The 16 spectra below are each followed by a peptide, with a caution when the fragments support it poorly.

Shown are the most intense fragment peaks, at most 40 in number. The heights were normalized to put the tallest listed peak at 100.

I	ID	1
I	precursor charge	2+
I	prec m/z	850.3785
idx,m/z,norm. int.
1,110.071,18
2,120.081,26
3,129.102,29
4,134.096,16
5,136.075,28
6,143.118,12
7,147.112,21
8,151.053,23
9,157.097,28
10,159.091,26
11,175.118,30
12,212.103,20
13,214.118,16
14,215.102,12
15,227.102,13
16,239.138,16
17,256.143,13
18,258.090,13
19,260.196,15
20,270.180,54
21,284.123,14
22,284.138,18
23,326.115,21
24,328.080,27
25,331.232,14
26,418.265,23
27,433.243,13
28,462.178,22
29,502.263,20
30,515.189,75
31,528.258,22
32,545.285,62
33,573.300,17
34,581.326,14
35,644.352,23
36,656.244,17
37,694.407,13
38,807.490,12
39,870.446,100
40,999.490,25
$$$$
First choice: C[Pyro-carbamidomethyl]TVNGWEPEVPC[Carbamidomethyl]LR
Probability correct: 40%
Measured neutral mass: 1698.742 Da
Annotated peaks:
870.446	y7
515.189	b5
545.285	y4
175.118	y1
159.091	immonium W
999.490	y8
644.352	y5
528.258	y4-17
326.115	b3-18

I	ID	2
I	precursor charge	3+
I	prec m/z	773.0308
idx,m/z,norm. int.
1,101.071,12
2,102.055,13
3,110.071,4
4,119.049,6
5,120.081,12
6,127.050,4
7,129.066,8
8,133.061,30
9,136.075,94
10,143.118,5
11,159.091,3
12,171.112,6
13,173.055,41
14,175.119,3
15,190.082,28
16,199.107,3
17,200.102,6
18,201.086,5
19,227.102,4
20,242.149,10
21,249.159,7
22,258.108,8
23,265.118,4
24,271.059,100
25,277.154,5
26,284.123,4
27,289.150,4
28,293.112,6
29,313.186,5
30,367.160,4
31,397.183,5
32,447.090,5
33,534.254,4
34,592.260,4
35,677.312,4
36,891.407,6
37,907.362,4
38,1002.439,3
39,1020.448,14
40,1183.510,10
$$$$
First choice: LPEGTTYEEYLGAEYLQAVGN
Probability correct: 90%
Calculated monoisotopic mass: 2316.0798 Da
Bonds covered: 6 of 20
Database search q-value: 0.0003
Measured neutral mass: 2316.071 Da
Annotated peaks:
136.075	immonium Y
173.055	y2-17
133.061	y1
190.082	y2
1020.448	b9
102.055	immonium E
101.071	immonium Q
242.149	internal LQ
1183.510	b10
258.108	internal GAE
129.066	internal GA
249.159	internal YL-28
891.407	b8
200.102	internal QA
293.112	internal YE
171.112	internal LG
313.186	internal LQA
201.086	internal AE
277.154	internal YL
143.118	internal LG-28
289.150	y3
265.118	internal TY
284.123	internal PEG
227.102	internal PE
534.254	internal EYLQ
1002.439	b9-18
199.107	internal PE-28

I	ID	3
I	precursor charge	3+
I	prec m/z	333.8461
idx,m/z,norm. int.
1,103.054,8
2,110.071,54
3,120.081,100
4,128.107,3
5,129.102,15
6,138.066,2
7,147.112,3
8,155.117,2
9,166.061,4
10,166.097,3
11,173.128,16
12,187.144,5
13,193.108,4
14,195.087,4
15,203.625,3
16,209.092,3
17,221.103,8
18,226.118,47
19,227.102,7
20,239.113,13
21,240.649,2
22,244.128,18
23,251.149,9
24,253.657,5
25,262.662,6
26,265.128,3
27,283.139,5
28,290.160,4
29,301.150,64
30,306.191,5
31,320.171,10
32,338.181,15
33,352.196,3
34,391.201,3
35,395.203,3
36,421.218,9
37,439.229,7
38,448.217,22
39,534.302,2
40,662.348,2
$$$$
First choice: SIHTLFGD[Dehydrated]K
Probability correct: 45%
Other possibilities: SLHTLFGD[Dehydrated]K (prob. 45%)
Leucine and isoleucine cannot be told apart here.
Measured neutral mass: 998.516 Da
Annotated peaks, taking the likeliest candidate:
120.081	immonium F
301.150	y3
110.071	immonium H
226.118	y2-18
448.217	y4
244.128	y2
173.128	a2
129.102	y1-18
338.181	b3
239.113	internal HT
320.171	b3-18
421.218	b4-18
251.149	internal IH
221.103	internal HT-18
227.102	y2-17
439.229	b4
283.139	y3-18
391.201	y7-18^2
352.196	internal IHT
147.112	y1
662.348	y6
534.302	b5-18

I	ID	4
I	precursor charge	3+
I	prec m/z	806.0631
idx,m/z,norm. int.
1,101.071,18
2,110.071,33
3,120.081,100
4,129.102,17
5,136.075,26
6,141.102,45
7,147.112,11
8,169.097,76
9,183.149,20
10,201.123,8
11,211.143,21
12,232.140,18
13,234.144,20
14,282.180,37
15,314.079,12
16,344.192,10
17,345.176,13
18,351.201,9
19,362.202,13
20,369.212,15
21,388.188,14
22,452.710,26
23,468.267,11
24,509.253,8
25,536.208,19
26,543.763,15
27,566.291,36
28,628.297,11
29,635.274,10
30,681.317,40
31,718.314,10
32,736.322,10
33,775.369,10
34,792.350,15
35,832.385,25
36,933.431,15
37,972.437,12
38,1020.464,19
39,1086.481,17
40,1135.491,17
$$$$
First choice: IPALSPGDHEVTINYQN[Deamidated]GFQSK
Probability correct: 90%
Calculated monoisotopic mass: 2415.1707 Da
Bonds covered: 10 of 21
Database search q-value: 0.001
Measured neutral mass: 2415.167 Da
Annotated peaks:
120.081	immonium F
169.097	internal PA
141.102	internal PA-28
681.317	y6
282.180	b3
566.291	y5
110.071	immonium H
136.075	immonium Y
211.143	b2
234.144	y2
183.149	a2
536.208	internal PGDHE
101.071	immonium Q
1086.481	y9
129.102	y1-18
369.212	internal PALS
792.350	y7-17
362.202	y3
345.176	y3-17
972.437	y8
147.112	y1
635.274	internal PGDHEV
344.192	y3-18
509.253	b10^2
201.123	internal LS

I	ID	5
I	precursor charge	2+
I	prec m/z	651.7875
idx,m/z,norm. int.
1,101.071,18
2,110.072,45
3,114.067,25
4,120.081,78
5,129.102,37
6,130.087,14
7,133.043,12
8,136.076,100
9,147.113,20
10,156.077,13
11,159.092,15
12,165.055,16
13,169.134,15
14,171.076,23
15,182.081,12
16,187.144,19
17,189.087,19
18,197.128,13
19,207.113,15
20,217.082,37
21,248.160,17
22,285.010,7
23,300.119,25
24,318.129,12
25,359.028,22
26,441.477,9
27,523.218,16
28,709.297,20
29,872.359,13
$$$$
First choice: TDTLYWC[Carbamidomethyl]DTK
Probability correct: 99%
Calculated monoisotopic mass: 1301.5598 Da
Bonds covered: 7 of 9
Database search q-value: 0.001
Measured neutral mass: 1301.560 Da
Annotated peaks:
136.076	immonium Y
129.102	y1-18
217.082	b2
300.119	b3-18
709.297	y5
147.113	y1
189.087	a2
248.160	y2
523.218	y4
159.092	immonium W
130.087	y1-17
872.359	y6
133.043	immonium C(cam)
318.129	b3

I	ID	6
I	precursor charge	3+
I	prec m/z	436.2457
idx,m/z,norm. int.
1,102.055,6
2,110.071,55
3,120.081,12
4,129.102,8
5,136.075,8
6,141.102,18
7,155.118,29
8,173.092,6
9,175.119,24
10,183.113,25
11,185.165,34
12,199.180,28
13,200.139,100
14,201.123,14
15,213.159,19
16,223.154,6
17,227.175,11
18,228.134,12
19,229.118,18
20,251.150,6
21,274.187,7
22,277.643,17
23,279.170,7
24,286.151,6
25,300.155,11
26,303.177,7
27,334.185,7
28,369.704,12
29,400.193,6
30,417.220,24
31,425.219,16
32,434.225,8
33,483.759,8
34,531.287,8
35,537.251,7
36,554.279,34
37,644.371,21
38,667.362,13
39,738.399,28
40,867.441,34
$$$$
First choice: NIIVEALHNQR
Probability correct: 99%
Calculated monoisotopic mass: 1305.7153 Da
Bonds covered: 9 of 10
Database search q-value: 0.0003
Measured neutral mass: 1305.715 Da
Annotated peaks:
200.139	a2
110.071	immonium H
867.441	y7
185.165	internal IV-28
554.279	y4
199.180	internal II-28
738.399	y6
175.119	y1
417.220	y3
213.159	internal IV
229.118	internal VE
277.643	y4^2
425.219	y7-18^2
201.123	internal VE-28
667.362	y5
228.134	b2
369.704	y6^2
300.155	internal VEA
227.175	internal II
483.759	y8^2
434.225	y7^2
334.185	y5^2
303.177	y2
537.251	y4-17
400.193	y3-17
251.150	internal LH
286.151	y2-17
223.154	internal LH-28
102.055	immonium E

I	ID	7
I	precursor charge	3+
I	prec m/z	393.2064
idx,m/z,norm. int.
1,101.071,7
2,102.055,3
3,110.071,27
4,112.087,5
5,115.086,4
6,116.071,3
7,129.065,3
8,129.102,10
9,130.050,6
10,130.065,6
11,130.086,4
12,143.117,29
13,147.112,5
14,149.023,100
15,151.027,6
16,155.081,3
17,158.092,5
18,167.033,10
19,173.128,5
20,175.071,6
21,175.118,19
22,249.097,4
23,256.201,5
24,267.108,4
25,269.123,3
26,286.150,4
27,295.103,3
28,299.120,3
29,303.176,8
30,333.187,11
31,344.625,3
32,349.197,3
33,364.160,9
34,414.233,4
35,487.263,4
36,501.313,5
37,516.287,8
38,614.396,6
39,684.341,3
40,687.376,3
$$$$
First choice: PEHLGQGGVQR
Probability correct: 75%
Measured neutral mass: 1176.597 Da
Annotated peaks:
110.071	immonium H
175.118	y1
364.160	b3
303.176	y2
516.287	y5
101.071	immonium Q
158.092	y1-17
112.087	immonium R-17
286.150	y2-17
684.341	y7-17
102.055	immonium E

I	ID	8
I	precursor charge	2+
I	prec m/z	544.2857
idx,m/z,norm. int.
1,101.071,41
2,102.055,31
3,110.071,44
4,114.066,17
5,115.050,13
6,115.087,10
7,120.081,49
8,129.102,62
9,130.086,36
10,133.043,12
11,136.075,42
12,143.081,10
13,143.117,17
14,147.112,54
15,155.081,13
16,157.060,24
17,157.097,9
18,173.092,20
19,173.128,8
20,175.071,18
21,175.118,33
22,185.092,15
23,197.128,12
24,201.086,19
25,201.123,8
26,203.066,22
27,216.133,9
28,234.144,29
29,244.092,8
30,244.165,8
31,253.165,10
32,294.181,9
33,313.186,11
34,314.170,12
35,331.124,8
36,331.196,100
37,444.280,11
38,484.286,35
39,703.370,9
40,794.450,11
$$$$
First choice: SN[Deamidated]QAELLPSK
Probability correct: 99%
Calculated monoisotopic mass: 1086.5557 Da
Bonds covered: 6 of 9
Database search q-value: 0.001
Measured neutral mass: 1086.557 Da
Annotated peaks:
331.196	y3
129.102	y1-18
147.112	y1
101.071	immonium Q
130.086	y1-17
102.055	immonium E
234.144	y2
203.066	b2
175.071	a2
314.170	y3-17
444.280	y4
313.186	y3-18
216.133	y2-18
331.124	b3

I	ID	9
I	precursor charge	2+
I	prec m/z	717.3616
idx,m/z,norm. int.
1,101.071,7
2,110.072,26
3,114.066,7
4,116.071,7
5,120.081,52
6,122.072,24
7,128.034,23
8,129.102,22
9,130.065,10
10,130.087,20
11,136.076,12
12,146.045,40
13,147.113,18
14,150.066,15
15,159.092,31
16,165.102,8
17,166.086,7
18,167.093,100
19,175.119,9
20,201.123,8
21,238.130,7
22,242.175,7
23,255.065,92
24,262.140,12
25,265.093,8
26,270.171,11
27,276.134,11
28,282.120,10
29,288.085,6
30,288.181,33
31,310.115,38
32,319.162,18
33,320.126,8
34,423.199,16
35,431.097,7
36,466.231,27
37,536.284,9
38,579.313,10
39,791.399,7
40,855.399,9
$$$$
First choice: [Carbamidomethyl]-HDLLTM[Oxidation]AIFGDK
Probability correct: 40%
Other possibilities: H[Carbamidomethyl]DLLTM[Oxidation]AIFGDK (prob. 20%); HD[Carbamidomethyl]LLTM[Oxidation]AIFGDK (prob. 10%)
The peaks do not settle the modification site.
Measured neutral mass: 1432.709 Da
Annotated peaks, taking the likeliest candidate:
167.093	a1
120.081	immonium F
310.115	b2
466.231	y4
110.072	immonium H
129.102	y1-18
130.087	y1-17
147.113	y1
319.162	y3
423.199	b3
262.140	y2
282.120	a2
579.313	y5
855.399	b7
536.284	b4
320.126	internal TM[Oxidation]A

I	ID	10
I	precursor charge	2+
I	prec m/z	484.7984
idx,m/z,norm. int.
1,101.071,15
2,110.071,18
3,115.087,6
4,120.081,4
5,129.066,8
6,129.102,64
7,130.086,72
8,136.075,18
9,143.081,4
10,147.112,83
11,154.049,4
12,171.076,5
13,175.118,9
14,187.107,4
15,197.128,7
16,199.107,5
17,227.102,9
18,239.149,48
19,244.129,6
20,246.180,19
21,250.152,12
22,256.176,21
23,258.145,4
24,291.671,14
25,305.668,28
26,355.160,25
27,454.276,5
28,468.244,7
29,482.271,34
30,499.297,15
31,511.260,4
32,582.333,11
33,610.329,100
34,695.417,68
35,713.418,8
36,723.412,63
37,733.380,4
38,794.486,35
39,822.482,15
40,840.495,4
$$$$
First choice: VRPEQLVK
Probability correct: 80%
Measured neutral mass: 967.582 Da
Annotated peaks:
610.329	b5
147.112	y1
130.086	y1-17
695.417	a6
129.102	y1-18
723.412	b6
239.149	b2-17
794.486	a7
482.271	b4
305.668	b5^2
355.160	internal PEQ
256.176	b2
246.180	y2
101.071	immonium Q
822.482	b7
582.333	a5
227.102	internal PE
713.418	y6
468.244	internal PEQL
454.276	a4
199.107	internal PE-28
511.260	internal RPEQ

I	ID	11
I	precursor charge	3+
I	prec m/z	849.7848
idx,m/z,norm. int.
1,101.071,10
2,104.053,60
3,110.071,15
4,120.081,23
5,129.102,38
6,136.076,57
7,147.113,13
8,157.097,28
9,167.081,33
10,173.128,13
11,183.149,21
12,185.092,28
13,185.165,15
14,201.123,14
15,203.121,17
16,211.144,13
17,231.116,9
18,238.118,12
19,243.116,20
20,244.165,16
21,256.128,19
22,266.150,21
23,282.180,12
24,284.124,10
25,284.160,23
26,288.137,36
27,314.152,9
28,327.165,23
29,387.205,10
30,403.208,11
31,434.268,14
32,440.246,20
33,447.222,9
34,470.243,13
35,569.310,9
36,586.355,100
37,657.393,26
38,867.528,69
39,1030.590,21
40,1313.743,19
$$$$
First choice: GVMVTVSSAETTAPSVYPLAPGTALK
Probability correct: 90%
Calculated monoisotopic mass: 2546.3302 Da
Bonds covered: 9 of 25
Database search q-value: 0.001
Measured neutral mass: 2546.333 Da
Annotated peaks:
586.355	y6
867.528	y9
104.053	immonium M
136.076	immonium Y
129.102	a2
288.137	b3
167.081	internal PS-18
185.092	internal PS
157.097	b2
657.393	y7
327.165	internal APGT
284.160	internal PSV
183.149	internal PL-28
1030.590	y10
266.150	internal PSV-18
1313.743	y13
256.128	internal APS
203.121	internal VM-28
434.268	y9^2
201.123	internal VT
173.128	internal VT-28
211.144	internal PL
470.243	b5-18
147.113	y1
282.180	internal PLA
238.118	internal APS-18
387.205	b4
569.310	b6-18
447.222	internal PSVY
231.116	internal VM

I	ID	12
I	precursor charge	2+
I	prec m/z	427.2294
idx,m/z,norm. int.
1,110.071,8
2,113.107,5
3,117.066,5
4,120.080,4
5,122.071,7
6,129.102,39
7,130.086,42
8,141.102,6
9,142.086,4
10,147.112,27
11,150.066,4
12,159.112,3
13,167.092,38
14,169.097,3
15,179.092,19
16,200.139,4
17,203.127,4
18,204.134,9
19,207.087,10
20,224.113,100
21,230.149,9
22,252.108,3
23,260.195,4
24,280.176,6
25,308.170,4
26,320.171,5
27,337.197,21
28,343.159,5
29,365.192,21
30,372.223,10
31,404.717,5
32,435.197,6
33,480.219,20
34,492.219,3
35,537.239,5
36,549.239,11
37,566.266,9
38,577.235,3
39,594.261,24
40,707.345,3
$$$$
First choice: [Carbamidomethyl]-HAVDGAVK
Probability correct: 25%
Other possibilities: H[Carbamidomethyl]AVDGAVK (prob. 10%); PSSAHNLK (prob. 10%)
Measured neutral mass: 852.444 Da
Annotated peaks, taking the likeliest candidate:
130.086	y1-17
129.102	y1-18
167.092	a1
147.112	y1
337.197	a3
365.192	b3
480.219	b4
110.071	immonium H
343.159	internal AVDG
537.239	b5
707.345	b7

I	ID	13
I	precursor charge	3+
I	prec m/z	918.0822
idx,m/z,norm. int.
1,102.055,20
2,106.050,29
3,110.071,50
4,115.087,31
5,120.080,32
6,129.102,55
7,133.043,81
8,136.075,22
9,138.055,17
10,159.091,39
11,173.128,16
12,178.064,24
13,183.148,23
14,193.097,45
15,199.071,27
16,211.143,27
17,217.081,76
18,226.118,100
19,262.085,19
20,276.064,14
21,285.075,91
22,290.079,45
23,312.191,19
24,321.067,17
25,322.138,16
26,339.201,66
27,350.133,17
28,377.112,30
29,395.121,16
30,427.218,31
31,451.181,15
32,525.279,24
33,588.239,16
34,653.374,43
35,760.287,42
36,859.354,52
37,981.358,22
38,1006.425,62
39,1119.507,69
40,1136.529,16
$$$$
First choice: [Carbamidomethyl]-YETHGDVFIKPQLWPLTDC[Carbamidomethyl]C[Carbamidomethyl]ES
Probability correct: 40%
Measured neutral mass: 2751.225 Da
Annotated peaks:
226.118	internal PQ
133.043	immonium C(cam)
217.081	y2-18
1119.507	b9
339.201	internal PQL
1006.425	b8
859.354	b7
110.071	immonium H
290.079	internal C[Carbamidomethyl]E
193.097	a1
760.287	b6
159.091	immonium W
120.080	immonium F
427.218	internal PLTD
377.112	y3-18
106.050	y1
211.143	internal PL
525.279	internal PQLW
183.148	internal PL-28
136.075	immonium Y
981.358	y8
102.055	immonium E
262.085	internal C[Carbamidomethyl]E-28
312.191	internal PLT
350.133	b2
321.067	internal C[Carbamidomethyl]C[Carbamidomethyl]
588.239	b4
322.138	a2
395.121	y3
451.181	b3
276.064	internal DC[Carbamidomethyl]

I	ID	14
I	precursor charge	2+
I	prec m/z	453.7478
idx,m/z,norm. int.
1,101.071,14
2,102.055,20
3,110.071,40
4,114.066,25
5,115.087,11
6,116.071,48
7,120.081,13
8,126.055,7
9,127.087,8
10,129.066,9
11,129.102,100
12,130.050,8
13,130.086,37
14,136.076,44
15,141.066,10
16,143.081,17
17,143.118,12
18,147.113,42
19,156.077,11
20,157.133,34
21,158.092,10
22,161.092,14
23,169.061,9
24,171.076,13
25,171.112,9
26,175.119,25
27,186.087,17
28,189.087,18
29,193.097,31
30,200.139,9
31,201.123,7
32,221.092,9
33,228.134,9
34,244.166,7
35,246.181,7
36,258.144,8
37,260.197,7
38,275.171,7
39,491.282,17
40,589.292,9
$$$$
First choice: STNLGSTVK
Probability correct: 98%
Calculated monoisotopic mass: 905.4818 Da
Bonds covered: 4 of 8
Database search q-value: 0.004
Measured neutral mass: 905.481 Da
Annotated peaks:
129.102	y1-18
147.113	y1
130.086	y1-17
189.087	b2
491.282	y5
161.092	a2
171.076	b2-18
246.181	y2

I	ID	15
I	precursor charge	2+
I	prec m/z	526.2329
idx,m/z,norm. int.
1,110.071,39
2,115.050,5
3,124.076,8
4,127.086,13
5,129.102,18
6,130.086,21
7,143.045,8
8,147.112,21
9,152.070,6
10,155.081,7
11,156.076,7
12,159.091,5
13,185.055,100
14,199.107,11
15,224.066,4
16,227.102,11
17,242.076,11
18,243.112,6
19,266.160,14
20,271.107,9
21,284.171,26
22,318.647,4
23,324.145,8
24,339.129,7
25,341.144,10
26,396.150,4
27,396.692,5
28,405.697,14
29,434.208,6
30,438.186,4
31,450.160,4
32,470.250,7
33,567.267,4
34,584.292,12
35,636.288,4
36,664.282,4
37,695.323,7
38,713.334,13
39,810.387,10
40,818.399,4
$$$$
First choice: SN[Ammonia-loss]GPENWHK
Probability correct: 75%
Measured neutral mass: 1050.451 Da
Annotated peaks:
185.055	b2
110.071	immonium H
284.171	y2
147.112	y1
130.086	y1-17
129.102	y1-18
405.697	y6^2
266.160	y2-18
127.086	internal GP-28
713.334	y5
584.292	y4
227.102	internal PE
199.107	internal PE-28
242.076	b3
341.144	internal PEN
810.387	y6
324.145	internal WH
339.129	b4
470.250	y3
155.081	internal GP
695.323	y5-18
434.208	y7^2
396.692	y6-18^2
159.091	immonium W
567.267	y4-17
664.282	internal PENWH
450.160	b5-18
438.186	internal NWH
224.066	b3-18

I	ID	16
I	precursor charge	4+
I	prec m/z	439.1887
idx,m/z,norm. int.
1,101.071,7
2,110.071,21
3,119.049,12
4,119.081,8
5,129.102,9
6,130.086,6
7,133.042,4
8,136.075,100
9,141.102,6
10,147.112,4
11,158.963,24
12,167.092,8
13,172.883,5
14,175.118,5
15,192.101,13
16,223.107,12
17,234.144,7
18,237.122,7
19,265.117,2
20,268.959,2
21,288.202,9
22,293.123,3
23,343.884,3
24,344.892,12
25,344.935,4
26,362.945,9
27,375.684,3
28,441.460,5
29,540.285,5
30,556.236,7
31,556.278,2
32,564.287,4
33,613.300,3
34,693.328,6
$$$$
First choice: YTQSYSNC[Carbamidomethyl]HGQH[Carbamidomethyl]SK
Probability correct: 65%
Other possibilities: YTQSYSNC[Carbamidomethyl]H[Carbamidomethyl]GQHSK (prob. 10%)
The peaks do not settle the modification site.
Measured neutral mass: 1752.726 Da
Annotated peaks, taking the likeliest candidate:
136.075	immonium Y
110.071	immonium H
129.102	y1-18
237.122	a2
234.144	y2
556.236	y9^2
101.071	immonium Q
130.086	y1-17
133.042	immonium C(cam)
147.112	y1
375.684	y6^2
613.300	y5
556.278	y4
265.117	b2

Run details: Material from Rattus norvegicus was analysed. The proteins were cleaved with trypsin.